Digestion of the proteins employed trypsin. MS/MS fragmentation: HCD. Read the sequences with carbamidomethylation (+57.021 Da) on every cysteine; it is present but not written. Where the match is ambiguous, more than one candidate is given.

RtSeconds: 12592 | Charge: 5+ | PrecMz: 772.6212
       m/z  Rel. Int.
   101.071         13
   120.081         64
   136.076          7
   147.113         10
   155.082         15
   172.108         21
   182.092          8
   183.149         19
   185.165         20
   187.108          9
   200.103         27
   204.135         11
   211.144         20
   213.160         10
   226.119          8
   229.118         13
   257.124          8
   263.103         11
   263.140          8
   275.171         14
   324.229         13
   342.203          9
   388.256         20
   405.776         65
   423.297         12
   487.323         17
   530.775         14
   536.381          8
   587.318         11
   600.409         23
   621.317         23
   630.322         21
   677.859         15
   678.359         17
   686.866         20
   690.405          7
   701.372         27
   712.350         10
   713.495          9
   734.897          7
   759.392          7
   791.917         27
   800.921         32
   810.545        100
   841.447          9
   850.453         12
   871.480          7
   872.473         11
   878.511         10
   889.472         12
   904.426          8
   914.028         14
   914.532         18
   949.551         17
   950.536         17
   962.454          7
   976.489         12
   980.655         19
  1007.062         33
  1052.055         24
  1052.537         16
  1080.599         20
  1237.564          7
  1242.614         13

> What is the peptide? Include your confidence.
QAPQTIHLPSGEILDVFDAAERYQQAGLPLIVLAGK - 0.99

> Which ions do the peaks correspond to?
- y8, 810.545
- y8^2, 405.776
- imm F, 120.081
- y19^2, 1007.062
- b15^2, 800.921
- b15-18^2, 791.917
- b2, 200.103
- y6, 600.409
- b12-18^2, 621.317
- b12^2, 630.322
- a2, 172.108
- y4, 388.256
- int(LP), 211.144
- b13^2, 686.866
- int(IV-28), 185.165
- y20^2, 1080.599
- int(LP-28), 183.149
- y10, 980.655
- y17^2+i, 914.532
- b13-18^2+i, 678.359
- y18^2, 949.551
- y5, 487.323
- b20^2, 1052.537
- b13-18^2, 677.859
- y17^2, 914.028
- y3, 275.171
- int(LD), 229.118
- a1, 101.071
- b12-17, 1242.614
- int(LPL), 324.229
- int(PLIV), 423.297
- b16^2, 850.453
- int(FD), 263.103
- y2, 204.135
- y16^2, 878.511
- int(IV), 213.160
- y1, 147.113
- y2-17, 187.108
- y7, 713.495
- int(ILD), 342.203
- b16-18^2, 841.447
- int(PQ), 226.119
- int(QQ), 257.124
- b2-18, 182.092
- int(PLIVL), 536.381
- b8-18, 871.480
- imm Y, 136.076
- b14-17^2, 734.897